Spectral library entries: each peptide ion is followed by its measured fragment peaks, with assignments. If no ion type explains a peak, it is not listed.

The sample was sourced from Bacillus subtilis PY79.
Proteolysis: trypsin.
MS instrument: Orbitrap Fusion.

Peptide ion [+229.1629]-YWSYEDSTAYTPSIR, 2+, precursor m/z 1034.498
* 136.075 (1712) (imm(Y))
* 175.119 (2345) (y1)
* 185.092 (541) (int PS)
* 230.170 (9999) (whole tag)
* 271.177 (625) (y2-NH3)
* 365.239 (3669) (a1)
* 393.234 (5835) (b1)
* 455.262 (2340) (y4-NH3)
* 472.289 (2318) (y4)
* 551.320 (1253) (a2)
* 573.338 (535) (y5)
* 579.315 (2183) (b2)
* 638.352 (488) (a3)
* 648.335 (575) (b3-H2O)
* 666.347 (2488) (b3)
* 736.401 (618) (y6)
* 801.415 (731) (a4)
* 807.438 (567) (y7)
* 829.411 (1492) (b4)
* 958.454 (1056) (b5)
* 977.499 (443) (y9-H2O)
* 995.517 (3951) (y9)
* 1073.480 (1898) (b6)
* 1110.549 (884) (y10)
* 1160.513 (635) (b7)
* 1239.588 (557) (y11)
* 1261.557 (452) (b8)
* 1332.596 (851) (b9)
Certainty: confident